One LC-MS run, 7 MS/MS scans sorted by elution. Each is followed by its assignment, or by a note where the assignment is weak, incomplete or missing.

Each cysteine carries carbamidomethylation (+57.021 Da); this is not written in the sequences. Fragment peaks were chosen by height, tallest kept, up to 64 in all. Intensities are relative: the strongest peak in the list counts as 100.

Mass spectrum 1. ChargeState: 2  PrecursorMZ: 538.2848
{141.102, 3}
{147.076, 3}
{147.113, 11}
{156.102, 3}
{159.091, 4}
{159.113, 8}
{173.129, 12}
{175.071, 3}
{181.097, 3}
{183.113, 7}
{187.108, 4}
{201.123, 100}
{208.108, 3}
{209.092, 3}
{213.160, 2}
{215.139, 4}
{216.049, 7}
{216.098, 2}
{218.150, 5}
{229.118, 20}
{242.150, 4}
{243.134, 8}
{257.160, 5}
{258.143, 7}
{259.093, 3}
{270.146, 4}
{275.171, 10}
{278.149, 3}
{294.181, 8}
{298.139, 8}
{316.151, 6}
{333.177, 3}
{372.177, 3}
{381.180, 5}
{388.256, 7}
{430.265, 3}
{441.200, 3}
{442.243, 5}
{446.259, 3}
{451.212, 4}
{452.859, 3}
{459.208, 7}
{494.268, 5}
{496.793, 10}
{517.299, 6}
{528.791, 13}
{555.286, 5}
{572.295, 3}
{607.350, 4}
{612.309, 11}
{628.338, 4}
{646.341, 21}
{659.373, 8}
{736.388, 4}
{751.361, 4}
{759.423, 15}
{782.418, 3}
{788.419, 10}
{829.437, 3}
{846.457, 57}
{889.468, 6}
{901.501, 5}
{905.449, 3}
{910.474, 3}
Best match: SSLENVLDAK - 95%
Backbone bonds with an ion: 7 of 9; Organism: Bos taurus
Annotated peaks:
{141.102, 3} <?>
{147.076, 3} <a2>
{147.113, 11} <y1>
{156.102, 3} <?>
{159.091, 4} <?>
{159.113, 8} <?>
{173.129, 12} <?>
{175.071, 3} <b2>
{181.097, 3} <?>
{183.113, 7} <?>
{187.108, 4} <?>
{201.123, 100} <y2-NH3>
{208.108, 3} <?>
{209.092, 3} <?>
{213.160, 2} <?>
{215.139, 4} <?>
{216.049, 7} <?>
{216.098, 2} <?>
{218.150, 5} <y2>
{229.118, 20} <?>
{242.150, 4} <?>
{243.134, 8} <?>
{257.160, 5} <?>
{258.143, 7} <?>
{259.093, 3} <?>
{270.146, 4} <b3-H2O>
{275.171, 10} <?>
{278.149, 3} <?>
{294.181, 8} <?>
{298.139, 8} <?>
{316.151, 6} <y3-NH3>
{333.177, 3} <y3>
{372.177, 3} <?>
{381.180, 5} <?>
{388.256, 7} <?>
{430.265, 3} <?>
{441.200, 3} <?>
{442.243, 5} <y8-H2O++>
{446.259, 3} <y4>
{451.212, 4} <?>
{452.859, 3} <?>
{459.208, 7} <?>
{494.268, 5} <?>
{496.793, 10} <?>
{517.299, 6} <?>
{528.791, 13} <?>
{555.286, 5} <?>
{572.295, 3} <?>
{607.350, 4} <?>
{612.309, 11} <?>
{628.338, 4} <?>
{646.341, 21} <?>
{659.373, 8} <y6>
{736.388, 4} <?>
{751.361, 4} <?>
{759.423, 15} <?>
{782.418, 3} <?>
{788.419, 10} <y7>
{829.437, 3} <?>
{846.457, 57} <?>
{889.468, 6} <?>
{901.501, 5} <y8>
{905.449, 3} <?>
{910.474, 3} <?>
Probably mixed in: DLSLEEIQK, charge 2, m/z 537.79; its peaks: b2 = 229.118, y2 = 275.171, y3 = 388.256, y4 = 517.299, y5 = 646.341, y6 = 759.423, y7 = 846.457

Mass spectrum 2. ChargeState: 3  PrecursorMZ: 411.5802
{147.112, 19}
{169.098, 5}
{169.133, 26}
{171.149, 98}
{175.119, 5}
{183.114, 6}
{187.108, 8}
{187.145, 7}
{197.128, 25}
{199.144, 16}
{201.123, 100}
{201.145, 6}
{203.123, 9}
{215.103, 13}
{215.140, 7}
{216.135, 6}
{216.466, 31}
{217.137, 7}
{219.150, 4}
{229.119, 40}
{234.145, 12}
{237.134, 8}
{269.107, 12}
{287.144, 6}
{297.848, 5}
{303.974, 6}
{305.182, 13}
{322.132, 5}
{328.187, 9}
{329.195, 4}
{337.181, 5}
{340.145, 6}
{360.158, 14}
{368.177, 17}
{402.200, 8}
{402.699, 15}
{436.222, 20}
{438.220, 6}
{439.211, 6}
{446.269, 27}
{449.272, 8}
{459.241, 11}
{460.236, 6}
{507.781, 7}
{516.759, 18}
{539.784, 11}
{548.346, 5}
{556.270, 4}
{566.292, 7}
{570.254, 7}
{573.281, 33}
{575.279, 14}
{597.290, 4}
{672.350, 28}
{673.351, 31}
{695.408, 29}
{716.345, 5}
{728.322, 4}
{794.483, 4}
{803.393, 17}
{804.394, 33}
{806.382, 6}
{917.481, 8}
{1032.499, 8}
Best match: EIVPVFVSSKK - 90%
Backbone bonds with an ion: 6 of 10; Organism: Bos taurus
Annotated peaks:
{147.112, 19} <y1>
{169.098, 5} <?>
{169.133, 26} <?>
{171.149, 98} <?>
{175.119, 5} <?>
{183.114, 6} <?>
{187.108, 8} <?>
{187.145, 7} <?>
{197.128, 25} <?>
{199.144, 16} <?>
{201.123, 100} <?>
{201.145, 6} <?>
{203.123, 9} <?>
{215.103, 13} <?>
{215.140, 7} <a2>
{216.135, 6} <y4-H2O++>
{216.466, 31} <?>
{217.137, 7} <?>
{219.150, 4} <?>
{229.119, 40} <?>
{234.145, 12} <?>
{237.134, 8} <?>
{269.107, 12} <?>
{287.144, 6} <?>
{297.848, 5} <y8+++>
{303.974, 6} <?>
{305.182, 13} <?>
{322.132, 5} <?>
{328.187, 9} <?>
{329.195, 4} <?>
{337.181, 5} <?>
{340.145, 6} <?>
{360.158, 14} <?>
{368.177, 17} <?>
{402.200, 8} <?>
{402.699, 15} <?>
{436.222, 20} <?>
{438.220, 6} <?>
{439.211, 6} <?>
{446.269, 27} <y8++>
{449.272, 8} <y4>
{459.241, 11} <?>
{460.236, 6} <?>
{507.781, 7} <?>
{516.759, 18} <?>
{539.784, 11} <?>
{548.346, 5} <y5>
{556.270, 4} <?>
{566.292, 7} <?>
{570.254, 7} <?>
{573.281, 33} <?>
{575.279, 14} <?>
{597.290, 4} <?>
{672.350, 28} <?>
{673.351, 31} <?>
{695.408, 29} <y6>
{716.345, 5} <?>
{728.322, 4} <?>
{794.483, 4} <y7>
{803.393, 17} <?>
{804.394, 33} <?>
{806.382, 6} <?>
{917.481, 8} <?>
{1032.499, 8} <?>
Probably mixed in: VVDLMVHMASK, charge 3, m/z 410.55; its peaks: b2 = 199.144, y2 = 234.145, y3 = 305.182, y4 = 436.222, y5 = 573.281, y6 = 672.350, y7 = 803.393

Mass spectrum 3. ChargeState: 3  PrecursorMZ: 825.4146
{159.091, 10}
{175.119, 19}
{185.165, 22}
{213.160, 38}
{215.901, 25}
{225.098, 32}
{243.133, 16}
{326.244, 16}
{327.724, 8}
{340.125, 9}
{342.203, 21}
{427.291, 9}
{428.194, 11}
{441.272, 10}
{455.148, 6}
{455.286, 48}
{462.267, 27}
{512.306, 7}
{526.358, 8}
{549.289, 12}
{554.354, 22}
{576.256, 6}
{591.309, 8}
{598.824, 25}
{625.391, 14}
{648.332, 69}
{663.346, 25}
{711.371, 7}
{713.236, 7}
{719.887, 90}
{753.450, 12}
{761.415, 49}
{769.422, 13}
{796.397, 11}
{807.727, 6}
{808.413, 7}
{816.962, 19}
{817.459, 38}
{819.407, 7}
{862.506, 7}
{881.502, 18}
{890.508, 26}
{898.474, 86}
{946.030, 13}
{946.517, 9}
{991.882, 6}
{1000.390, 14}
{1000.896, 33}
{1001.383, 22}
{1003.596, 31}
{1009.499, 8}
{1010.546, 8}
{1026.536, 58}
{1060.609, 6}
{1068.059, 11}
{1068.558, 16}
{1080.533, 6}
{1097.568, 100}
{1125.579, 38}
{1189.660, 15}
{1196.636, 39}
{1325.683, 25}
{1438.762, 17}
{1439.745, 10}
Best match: SHDDEEGAGNPLILEQDRPLLR - 90%
Backbone bonds with an ion: 8 of 21; Organism: Bos taurus
Annotated peaks:
{159.091, 10} <?>
{175.119, 19} <y1>
{185.165, 22} <?>
{213.160, 38} <?>
{215.901, 25} <?>
{225.098, 32} <b2>
{243.133, 16} <?>
{326.244, 16} <?>
{327.724, 8} <y5++>
{340.125, 9} <b3>
{342.203, 21} <?>
{427.291, 9} <?>
{428.194, 11} <?>
{441.272, 10} <?>
{455.148, 6} <b4>
{455.286, 48} <?>
{462.267, 27} <?>
{512.306, 7} <?>
{526.358, 8} <?>
{549.289, 12} <?>
{554.354, 22} <?>
{576.256, 6} <?>
{591.309, 8} <?>
{598.824, 25} <?>
{625.391, 14} <?>
{648.332, 69} <?>
{663.346, 25} <?>
{711.371, 7} <?>
{713.236, 7} <b6>
{719.887, 90} <?>
{753.450, 12} <?>
{761.415, 49} <?>
{769.422, 13} <?>
{796.397, 11} <y21+++>
{807.727, 6} <?>
{808.413, 7} <?>
{816.962, 19} <?>
{817.459, 38} <?>
{819.407, 7} <prec-H2O+++>
{862.506, 7} <?>
{881.502, 18} <y16++>
{890.508, 26} <?>
{898.474, 86} <?>
{946.030, 13} <y17++>
{946.517, 9} <?>
{991.882, 6} <?>
{1000.390, 14} <?>
{1000.896, 33} <?>
{1001.383, 22} <?>
{1003.596, 31} <?>
{1009.499, 8} <?>
{1010.546, 8} <y18++>
{1026.536, 58} <?>
{1060.609, 6} <?>
{1068.059, 11} <y19++>
{1068.558, 16} <y19++ isotope>
{1080.533, 6} <?>
{1097.568, 100} <?>
{1125.579, 38} <y20++>
{1189.660, 15} <?>
{1196.636, 39} <?>
{1325.683, 25} <?>
{1438.762, 17} <?>
{1439.745, 10} <?>
Probably mixed in: LVLEVAQHLGESTVR, charge 2, m/z 825.96; its peaks: b2 = 213.160, b3 = 326.244, b4 = 455.286, y4 = 462.267, b5 = 554.354, y5 = 591.309, b6 = 625.391, y6 = 648.332, b7 = 753.450, y7 = 761.415, b8 = 890.508, y8 = 898.474, b9 = 1003.596, y9 = 1026.536, b10 = 1060.609, y10 = 1097.568, b11 = 1189.660, y11 = 1196.636, y12 = 1325.683, y13 = 1438.762

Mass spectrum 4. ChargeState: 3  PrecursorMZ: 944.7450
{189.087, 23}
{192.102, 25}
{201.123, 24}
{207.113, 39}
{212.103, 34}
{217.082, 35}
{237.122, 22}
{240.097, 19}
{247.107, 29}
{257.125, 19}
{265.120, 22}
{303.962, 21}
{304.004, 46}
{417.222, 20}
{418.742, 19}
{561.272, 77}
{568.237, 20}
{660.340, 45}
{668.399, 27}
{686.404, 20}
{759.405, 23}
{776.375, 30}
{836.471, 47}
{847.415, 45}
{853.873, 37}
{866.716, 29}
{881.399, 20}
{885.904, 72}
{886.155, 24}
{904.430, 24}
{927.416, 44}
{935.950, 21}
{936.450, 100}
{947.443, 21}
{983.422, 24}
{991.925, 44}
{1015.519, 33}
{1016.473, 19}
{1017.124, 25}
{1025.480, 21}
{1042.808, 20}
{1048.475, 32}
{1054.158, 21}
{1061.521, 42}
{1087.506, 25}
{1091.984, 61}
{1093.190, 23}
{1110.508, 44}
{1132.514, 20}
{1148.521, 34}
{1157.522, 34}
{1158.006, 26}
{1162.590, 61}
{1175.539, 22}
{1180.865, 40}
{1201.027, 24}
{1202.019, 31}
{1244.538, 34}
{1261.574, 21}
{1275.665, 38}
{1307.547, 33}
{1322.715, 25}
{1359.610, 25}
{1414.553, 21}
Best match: SEQSSMSIEFGQESPEHSLAM(+15.99)DFSR - 90%
Backbone bonds with an ion: 9 of 24; Organism: Bos taurus
Annotated peaks:
{189.087, 23} <a2>
{192.102, 25} <?>
{201.123, 24} <?>
{207.113, 39} <?>
{212.103, 34} <?>
{217.082, 35} <b2>
{237.122, 22} <?>
{240.097, 19} <?>
{247.107, 29} <?>
{257.125, 19} <?>
{265.120, 22} <?>
{303.962, 21} <?>
{304.004, 46} <?>
{417.222, 20} <?>
{418.742, 19} <?>
{561.272, 77} <?>
{568.237, 20} <?>
{660.340, 45} <?>
{668.399, 27} <?>
{686.404, 20} <?>
{759.405, 23} <?>
{776.375, 30} <?>
{836.471, 47} <?>
{847.415, 45} <?>
{853.873, 37} <y15++>
{866.716, 29} <?>
{881.399, 20} <?>
{885.904, 72} <?>
{886.155, 24} <?>
{904.430, 24} <?>
{927.416, 44} <y16++>
{935.950, 21} <?>
{936.450, 100} <?>
{947.443, 21} <?>
{983.422, 24} <y17-NH3++>
{991.925, 44} <y17++>
{1015.519, 33} <?>
{1016.473, 19} <y18-CH4SO++>
{1017.124, 25} <?>
{1025.480, 21} <?>
{1042.808, 20} <?>
{1048.475, 32} <y18++>
{1054.158, 21} <?>
{1061.521, 42} <?>
{1087.506, 25} <?>
{1091.984, 61} <y19++>
{1093.190, 23} <?>
{1110.508, 44} <?>
{1132.514, 20} <?>
{1148.521, 34} <y20-H2O++>
{1157.522, 34} <y20++>
{1158.006, 26} <?>
{1162.590, 61} <?>
{1175.539, 22} <?>
{1180.865, 40} <?>
{1201.027, 24} <y21++>
{1202.019, 31} <?>
{1244.538, 34} <y22++>
{1261.574, 21} <?>
{1275.665, 38} <?>
{1307.547, 33} <?>
{1322.715, 25} <?>
{1359.610, 25} <?>
{1414.553, 21} <?>

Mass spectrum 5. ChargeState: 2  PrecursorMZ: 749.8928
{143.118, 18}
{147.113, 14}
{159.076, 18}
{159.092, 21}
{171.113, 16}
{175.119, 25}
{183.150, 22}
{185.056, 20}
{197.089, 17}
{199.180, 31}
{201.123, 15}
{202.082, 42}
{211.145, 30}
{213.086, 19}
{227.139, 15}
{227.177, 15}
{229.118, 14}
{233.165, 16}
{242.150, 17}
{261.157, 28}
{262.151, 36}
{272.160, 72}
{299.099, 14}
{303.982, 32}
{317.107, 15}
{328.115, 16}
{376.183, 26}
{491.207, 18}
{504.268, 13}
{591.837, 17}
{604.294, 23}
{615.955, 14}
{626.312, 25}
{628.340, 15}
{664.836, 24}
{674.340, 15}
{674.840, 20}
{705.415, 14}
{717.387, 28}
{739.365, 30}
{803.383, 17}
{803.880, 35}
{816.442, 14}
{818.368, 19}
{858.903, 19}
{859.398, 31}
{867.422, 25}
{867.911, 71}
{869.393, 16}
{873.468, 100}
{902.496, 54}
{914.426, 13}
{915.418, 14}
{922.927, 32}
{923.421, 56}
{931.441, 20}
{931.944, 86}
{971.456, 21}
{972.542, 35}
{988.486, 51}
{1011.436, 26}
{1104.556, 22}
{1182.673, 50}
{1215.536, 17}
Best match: LGPDDVSVDIEAIR - 60%; alternatively something else - 40%
Annotated peaks:
{143.118, 18} <a2>
{147.113, 14} <?>
{159.076, 18} <?>
{159.092, 21} <?>
{171.113, 16} <b2>
{175.119, 25} <y1>
{183.150, 22} <?>
{185.056, 20} <?>
{197.089, 17} <?>
{199.180, 31} <?>
{201.123, 15} <?>
{202.082, 42} <?>
{211.145, 30} <?>
{213.086, 19} <?>
{227.139, 15} <?>
{227.177, 15} <?>
{229.118, 14} <?>
{233.165, 16} <?>
{242.150, 17} <?>
{261.157, 28} <?>
{262.151, 36} <?>
{272.160, 72} <?>
{299.099, 14} <?>
{303.982, 32} <?>
{317.107, 15} <?>
{328.115, 16} <?>
{376.183, 26} <?>
{491.207, 18} <?>
{504.268, 13} <?>
{591.837, 17} <?>
{604.294, 23} <?>
{615.955, 14} <?>
{626.312, 25} <?>
{628.340, 15} <?>
{664.836, 24} <y12++>
{674.340, 15} <?>
{674.840, 20} <?>
{705.415, 14} <?>
{717.387, 28} <?>
{739.365, 30} <?>
{803.383, 17} <?>
{803.880, 35} <?>
{816.442, 14} <?>
{818.368, 19} <?>
{858.903, 19} <?>
{859.398, 31} <?>
{867.422, 25} <?>
{867.911, 71} <?>
{869.393, 16} <?>
{873.468, 100} <?>
{902.496, 54} <y8>
{914.426, 13} <?>
{915.418, 14} <?>
{922.927, 32} <?>
{923.421, 56} <?>
{931.441, 20} <?>
{931.944, 86} <?>
{971.456, 21} <?>
{972.542, 35} <?>
{988.486, 51} <?>
{1011.436, 26} <?>
{1104.556, 22} <?>
{1182.673, 50} <?>
{1215.536, 17} <?>

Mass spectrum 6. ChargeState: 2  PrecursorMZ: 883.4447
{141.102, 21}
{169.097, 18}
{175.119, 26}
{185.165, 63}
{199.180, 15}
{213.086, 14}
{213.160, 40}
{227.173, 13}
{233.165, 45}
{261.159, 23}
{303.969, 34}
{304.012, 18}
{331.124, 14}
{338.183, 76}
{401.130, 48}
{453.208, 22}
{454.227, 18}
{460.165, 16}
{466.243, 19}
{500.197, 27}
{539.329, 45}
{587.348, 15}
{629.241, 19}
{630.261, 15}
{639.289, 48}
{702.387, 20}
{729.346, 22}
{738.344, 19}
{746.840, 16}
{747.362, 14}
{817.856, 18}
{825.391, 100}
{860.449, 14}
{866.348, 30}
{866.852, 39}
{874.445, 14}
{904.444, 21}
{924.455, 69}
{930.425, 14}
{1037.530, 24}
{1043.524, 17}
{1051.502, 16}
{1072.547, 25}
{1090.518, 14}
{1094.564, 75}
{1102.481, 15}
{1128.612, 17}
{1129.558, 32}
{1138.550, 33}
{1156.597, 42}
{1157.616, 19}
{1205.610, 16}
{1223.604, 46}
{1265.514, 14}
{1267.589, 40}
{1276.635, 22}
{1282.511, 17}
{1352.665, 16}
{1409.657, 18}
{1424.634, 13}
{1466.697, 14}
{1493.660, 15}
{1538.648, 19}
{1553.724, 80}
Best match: IVSGGEEGLVSVWDYR - 99%
Backbone bonds with an ion: 14 of 15; Organism: Bos taurus
Annotated peaks:
{141.102, 21} <?>
{169.097, 18} <?>
{175.119, 26} <y1>
{185.165, 63} <a2>
{199.180, 15} <?>
{213.086, 14} <?>
{213.160, 40} <b2>
{227.173, 13} <?>
{233.165, 45} <?>
{261.159, 23} <?>
{303.969, 34} <?>
{304.012, 18} <?>
{331.124, 14} <int. SGGE>
{338.183, 76} <y2>
{401.130, 48} <?>
{453.208, 22} <y3>
{454.227, 18} <?>
{460.165, 16} <?>
{466.243, 19} <?>
{500.197, 27} <?>
{539.329, 45} <?>
{587.348, 15} <?>
{629.241, 19} <?>
{630.261, 15} <?>
{639.289, 48} <y4>
{702.387, 20} <?>
{729.346, 22} <b8>
{738.344, 19} <y5>
{746.840, 16} <?>
{747.362, 14} <?>
{817.856, 18} <?>
{825.391, 100} <y6>
{860.449, 14} <?>
{866.348, 30} <?>
{866.852, 39} <?>
{874.445, 14} <prec-H2O++>
{904.444, 21} <?>
{924.455, 69} <y7>
{930.425, 14} <?>
{1037.530, 24} <y8>
{1043.524, 17} <?>
{1051.502, 16} <?>
{1072.547, 25} <?>
{1090.518, 14} <?>
{1094.564, 75} <y9>
{1102.481, 15} <?>
{1128.612, 17} <?>
{1129.558, 32} <?>
{1138.550, 33} <?>
{1156.597, 42} <?>
{1157.616, 19} <?>
{1205.610, 16} <y10-H2O>
{1223.604, 46} <y10>
{1265.514, 14} <?>
{1267.589, 40} <?>
{1276.635, 22} <?>
{1282.511, 17} <?>
{1352.665, 16} <y11>
{1409.657, 18} <y12>
{1424.634, 13} <?>
{1466.697, 14} <y13>
{1493.660, 15} <?>
{1538.648, 19} <?>
{1553.724, 80} <y14>

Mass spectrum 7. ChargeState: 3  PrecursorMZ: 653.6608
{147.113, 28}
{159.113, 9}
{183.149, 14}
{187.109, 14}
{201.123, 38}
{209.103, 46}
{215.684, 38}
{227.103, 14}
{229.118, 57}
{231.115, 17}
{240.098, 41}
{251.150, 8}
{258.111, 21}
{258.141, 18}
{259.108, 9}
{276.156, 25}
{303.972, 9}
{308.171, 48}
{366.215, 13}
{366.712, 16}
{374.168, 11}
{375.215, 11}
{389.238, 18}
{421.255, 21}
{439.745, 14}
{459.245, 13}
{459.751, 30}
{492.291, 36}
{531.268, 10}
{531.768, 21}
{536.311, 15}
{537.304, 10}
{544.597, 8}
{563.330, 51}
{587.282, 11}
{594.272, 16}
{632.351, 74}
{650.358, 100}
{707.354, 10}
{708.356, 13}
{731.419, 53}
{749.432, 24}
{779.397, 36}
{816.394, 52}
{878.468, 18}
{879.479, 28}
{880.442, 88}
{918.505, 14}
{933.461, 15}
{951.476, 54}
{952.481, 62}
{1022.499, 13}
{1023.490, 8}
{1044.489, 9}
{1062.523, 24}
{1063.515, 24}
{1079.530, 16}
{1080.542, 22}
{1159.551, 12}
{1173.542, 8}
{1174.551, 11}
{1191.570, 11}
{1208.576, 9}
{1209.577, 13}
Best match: DLVPEFVHSEGLSCLTR - 90%
Backbone bonds with an ion: 4 of 16; Organism: Bos taurus
Annotated peaks:
{147.113, 28} <?>
{159.113, 9} <?>
{183.149, 14} <?>
{187.109, 14} <?>
{201.123, 38} <a2>
{209.103, 46} <?>
{215.684, 38} <?>
{227.103, 14} <?>
{229.118, 57} <b2>
{231.115, 17} <?>
{240.098, 41} <?>
{251.150, 8} <?>
{258.111, 21} <?>
{258.141, 18} <?>
{259.108, 9} <?>
{276.156, 25} <?>
{303.972, 9} <?>
{308.171, 48} <?>
{366.215, 13} <?>
{366.712, 16} <?>
{374.168, 11} <?>
{375.215, 11} <?>
{389.238, 18} <?>
{421.255, 21} <?>
{439.745, 14} <?>
{459.245, 13} <?>
{459.751, 30} <?>
{492.291, 36} <?>
{531.268, 10} <y4-H2O>
{531.768, 21} <?>
{536.311, 15} <?>
{537.304, 10} <?>
{544.597, 8} <y14+++>
{563.330, 51} <?>
{587.282, 11} <?>
{594.272, 16} <?>
{632.351, 74} <?>
{650.358, 100} <?>
{707.354, 10} <?>
{708.356, 13} <?>
{731.419, 53} <?>
{749.432, 24} <?>
{779.397, 36} <?>
{816.394, 52} <y14++>
{878.468, 18} <?>
{879.479, 28} <?>
{880.442, 88} <?>
{918.505, 14} <?>
{933.461, 15} <?>
{951.476, 54} <?>
{952.481, 62} <?>
{1022.499, 13} <y9>
{1023.490, 8} <?>
{1044.489, 9} <?>
{1062.523, 24} <?>
{1063.515, 24} <?>
{1079.530, 16} <?>
{1080.542, 22} <?>
{1159.551, 12} <y10>
{1173.542, 8} <?>
{1174.551, 11} <?>
{1191.570, 11} <?>
{1208.576, 9} <?>
{1209.577, 13} <?>
Probably mixed in: AHVLAASVEQATENFLEK, charge 3, m/z 653.01; its peaks: y1 = 147.113, b2 = 209.103, y2 = 276.156, b3 = 308.171, y3 = 389.238, b4 = 421.255, b5 = 492.291, y4 = 536.311, b6 = 563.330, b7 = 650.358, b8 = 749.432, y6 = 779.397, b9 = 878.468, y7 = 880.442, y8 = 951.476, y9 = 1079.530, y10 = 1208.576

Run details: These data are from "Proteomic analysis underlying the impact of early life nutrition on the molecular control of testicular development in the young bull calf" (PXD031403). Taxonomy: Bos taurus. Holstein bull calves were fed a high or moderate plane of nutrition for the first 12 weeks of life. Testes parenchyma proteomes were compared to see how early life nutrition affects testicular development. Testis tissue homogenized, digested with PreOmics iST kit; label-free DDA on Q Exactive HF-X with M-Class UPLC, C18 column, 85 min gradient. Experimental condition: material: testes parenchyma. Cleaved with trypsin. Peptide fragmentation: HCD.